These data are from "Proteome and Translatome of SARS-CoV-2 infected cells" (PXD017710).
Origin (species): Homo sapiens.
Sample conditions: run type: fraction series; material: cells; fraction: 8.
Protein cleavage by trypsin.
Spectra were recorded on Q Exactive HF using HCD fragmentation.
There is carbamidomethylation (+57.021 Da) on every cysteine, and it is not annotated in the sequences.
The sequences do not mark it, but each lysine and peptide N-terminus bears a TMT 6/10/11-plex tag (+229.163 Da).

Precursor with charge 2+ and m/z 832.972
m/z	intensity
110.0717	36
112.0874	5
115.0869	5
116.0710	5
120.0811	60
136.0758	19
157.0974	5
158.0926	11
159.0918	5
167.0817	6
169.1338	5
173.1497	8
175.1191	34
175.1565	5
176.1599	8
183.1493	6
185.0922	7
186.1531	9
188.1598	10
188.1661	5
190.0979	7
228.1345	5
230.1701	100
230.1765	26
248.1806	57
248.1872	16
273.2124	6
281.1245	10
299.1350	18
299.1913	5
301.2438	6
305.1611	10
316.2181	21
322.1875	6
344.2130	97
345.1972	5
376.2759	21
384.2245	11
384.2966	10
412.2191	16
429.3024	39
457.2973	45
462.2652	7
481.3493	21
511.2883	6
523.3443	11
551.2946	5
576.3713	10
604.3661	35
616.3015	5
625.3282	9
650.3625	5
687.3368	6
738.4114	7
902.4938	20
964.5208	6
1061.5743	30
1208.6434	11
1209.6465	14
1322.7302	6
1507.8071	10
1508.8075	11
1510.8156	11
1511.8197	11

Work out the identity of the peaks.
175.12 = y1+ +R | 322.19 = y2+ +F | 551.29 = y5+ +SAA | 650.36 = y6+ +V | 964.52 = y9+ +SNL | 1061.57 = y10+ +P | 1208.64 = y11+ +F | 344.21 = b1+ +N | 457.30 = b2+ +I | 604.37 = b3+ +F | 902.49 = b6+ +PSN | 158.09 = y1-NH3+ | 305.16 = y2-NH3+ | 316.22 = a1+ | 429.30 = a2+ | 576.37 = a3+ | 157.10 = int PS-CO | 167.08 = int PS-H2O | 185.09 = int PS | 228.13 = int NL | 281.12 = int PSN-H2O | 299.14 = int PSN | 412.22 = int PSNL | 511.29 = int PSNLV | 112.09 = R-NH3 immonium | 120.08 = F immonium | 230.17 = cleaved tag | 1209.65 = y11+ 13C

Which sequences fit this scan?
NIFPSNLVSAAFR
Match confidence: 99%

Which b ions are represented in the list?
b1, b2, b3 and b6.

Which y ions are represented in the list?
y1, y2, y5, y6, y9, y10 and y11.

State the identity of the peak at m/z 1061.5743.
The m/z 1061.5743 peak is y10+, meaning the last 10 residues (PSNLVSAAFR), charge 1+.